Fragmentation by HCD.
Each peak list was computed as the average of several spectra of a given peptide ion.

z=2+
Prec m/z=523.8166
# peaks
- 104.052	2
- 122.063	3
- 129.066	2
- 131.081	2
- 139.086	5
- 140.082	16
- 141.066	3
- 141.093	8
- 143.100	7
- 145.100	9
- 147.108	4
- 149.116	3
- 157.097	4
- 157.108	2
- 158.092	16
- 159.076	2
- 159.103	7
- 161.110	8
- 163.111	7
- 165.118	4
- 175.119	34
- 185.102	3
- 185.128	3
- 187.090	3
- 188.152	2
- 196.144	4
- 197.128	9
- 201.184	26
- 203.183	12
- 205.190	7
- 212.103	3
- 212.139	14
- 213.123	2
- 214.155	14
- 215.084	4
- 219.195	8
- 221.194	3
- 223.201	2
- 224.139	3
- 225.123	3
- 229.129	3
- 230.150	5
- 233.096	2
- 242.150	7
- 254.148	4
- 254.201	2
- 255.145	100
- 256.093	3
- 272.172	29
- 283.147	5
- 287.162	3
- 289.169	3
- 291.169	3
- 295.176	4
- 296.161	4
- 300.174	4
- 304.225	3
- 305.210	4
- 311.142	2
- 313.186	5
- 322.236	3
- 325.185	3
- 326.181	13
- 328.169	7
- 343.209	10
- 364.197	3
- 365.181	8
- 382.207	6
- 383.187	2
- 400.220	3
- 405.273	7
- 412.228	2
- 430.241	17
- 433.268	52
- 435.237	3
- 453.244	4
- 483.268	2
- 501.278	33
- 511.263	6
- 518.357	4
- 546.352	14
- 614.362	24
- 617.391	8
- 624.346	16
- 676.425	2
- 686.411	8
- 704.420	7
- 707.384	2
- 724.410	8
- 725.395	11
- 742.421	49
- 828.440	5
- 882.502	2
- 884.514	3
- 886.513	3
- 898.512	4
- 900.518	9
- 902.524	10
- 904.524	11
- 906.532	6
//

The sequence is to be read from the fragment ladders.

With a charge of 2+, the precursor at m/z 523.8166 amounts to 1045.619 Da as a neutral molecule.

Series: y; read from: C-terminus; start: water plus a proton (19.018):
y1 175.119: +156.101 = R
y2 272.172: +97.053 = P
y3 343.209: +71.037 = A
y4 430.241: +87.032 = S
y5 501.278: +71.037 = A
y6 614.362: +113.084 = L/I
End of the y ladder to MH+: 432.26 = Q with the terminal +304.21

Series: b; read from: N-terminus; start: a proton (1.007):
b1 433.268: +432.261 = Q with the terminal +304.21
b2 546.352: +113.084 = L/I
b3 617.391: +71.039 = A
b4 704.420: +87.029 = S
Delta mass, final b ion to full peptide (MH+ minus water): 324.20 = an open gap

Matched to [+304.2054]-QIASAPR, 1045.619 Da calc. Caveat: nothing in these steps tells L from I.

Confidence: 99%
Peak annotations: 131.081 (int AS-CO), 141.066 (int AS-H2O), 157.108 (y1-H2O), 158.092 (y1-NH3), 159.076 (int AS), 175.119 (y1), 185.128 (int IA), 255.145 (y2-NH3), 272.172 (y2), 305.210 (intact tag), 326.181 (y3-NH3), 343.209 (y3), 405.273 (a1), 412.228 (y4-H2O), 430.241 (y4), 433.268 (b1), 483.268 (y5-H2O), 501.278 (y5), 518.357 (a2), 546.352 (b2), 614.362 (y6), 617.391 (b3), 676.425 (a4), 686.411 (b4-H2O), 704.420 (b4)